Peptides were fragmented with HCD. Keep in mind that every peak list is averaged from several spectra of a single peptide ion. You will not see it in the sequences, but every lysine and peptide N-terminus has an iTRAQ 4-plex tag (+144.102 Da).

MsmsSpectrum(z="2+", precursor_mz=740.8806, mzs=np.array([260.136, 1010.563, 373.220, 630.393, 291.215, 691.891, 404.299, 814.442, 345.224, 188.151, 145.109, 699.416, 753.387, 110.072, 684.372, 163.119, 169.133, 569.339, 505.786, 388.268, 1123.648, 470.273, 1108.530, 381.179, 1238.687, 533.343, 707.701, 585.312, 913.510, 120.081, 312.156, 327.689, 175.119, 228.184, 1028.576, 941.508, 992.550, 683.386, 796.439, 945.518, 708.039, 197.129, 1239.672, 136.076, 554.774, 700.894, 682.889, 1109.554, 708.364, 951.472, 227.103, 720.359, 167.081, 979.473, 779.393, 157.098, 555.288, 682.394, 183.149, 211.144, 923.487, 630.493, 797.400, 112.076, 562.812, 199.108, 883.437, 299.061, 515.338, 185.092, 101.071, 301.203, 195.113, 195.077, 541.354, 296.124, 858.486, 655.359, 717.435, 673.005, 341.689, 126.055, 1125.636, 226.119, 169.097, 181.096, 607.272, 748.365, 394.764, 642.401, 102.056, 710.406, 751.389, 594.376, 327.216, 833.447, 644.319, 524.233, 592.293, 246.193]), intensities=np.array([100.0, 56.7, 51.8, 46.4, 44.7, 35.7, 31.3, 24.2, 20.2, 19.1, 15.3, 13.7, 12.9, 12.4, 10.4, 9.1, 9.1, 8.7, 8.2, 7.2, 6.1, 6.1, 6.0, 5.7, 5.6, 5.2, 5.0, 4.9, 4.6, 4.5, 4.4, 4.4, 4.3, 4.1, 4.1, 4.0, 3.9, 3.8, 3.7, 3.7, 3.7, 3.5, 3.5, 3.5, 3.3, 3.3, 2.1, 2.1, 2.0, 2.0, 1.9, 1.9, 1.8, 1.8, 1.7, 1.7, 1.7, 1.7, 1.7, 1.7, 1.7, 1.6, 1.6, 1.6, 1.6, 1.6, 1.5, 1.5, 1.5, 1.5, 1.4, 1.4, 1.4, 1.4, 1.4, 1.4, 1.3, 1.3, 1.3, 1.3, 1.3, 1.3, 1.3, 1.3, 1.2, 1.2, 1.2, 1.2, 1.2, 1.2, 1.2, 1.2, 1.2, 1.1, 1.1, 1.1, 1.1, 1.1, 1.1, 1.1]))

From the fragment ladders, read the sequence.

The 2+ precursor at m/z 740.8806 corresponds to a neutral mass of 1479.747 Da.

y ladder as read from the C-terminus, with water plus a proton (19.018) as the base:
y1 291.215: +272.197 = K(+144.10)
y2 404.299: +113.084 = L/I
y3 533.343: +129.044 = E
y4 630.393: +97.050 = P
y5 797.400: +167.007 = S(+79.97)
From the last y ion to the intact peptide (MH+): 683.35 = a gap that this step does not resolve

b ladder, read from the N-terminal end, beginning with a proton (1.007):
b1 260.136: +259.129 = D with the terminal +144.10
b2 373.220: +113.084 = L/I
b3 470.273: +97.053 = P
b4 569.339: +99.066 = V
b5 684.372: +115.033 = D

DIPVDS(ph)PELK, calculated mass 1479.747 Da, is the peptide that was matched. The mass differences alone cannot distinguish L from I.

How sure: firm, 99%
Peak assignments: 102.056 is immonium E, 145.109 is intact tag, 169.133 is int PV-CO, 183.149 is int IP-CO, 197.129 is int PV, 199.108 is int PE-CO, 211.144 is int IP, 227.103 is int PE, 260.136 is b1, 291.215 is y1, 312.156 is int PVD, 345.224 is a2, 373.220 is b2, 404.299 is y2, 470.273 is b3, 505.786 is y8-H3PO4++, 515.338 is y3-H2O, 533.343 is y3, 541.354 is a4, 554.774 is y8++, 569.339 is b4, 630.393 is y4, 684.372 is b5, 691.891 is precursor-H3PO4++, 699.416 is y5-H3PO4, 753.387 is b6-H3PO4, 797.400 is y5, 814.442 is y6-H3PO4, 913.510 is y7-H3PO4, 1010.563 is y8-H3PO4, 1123.648 is y9-H3PO4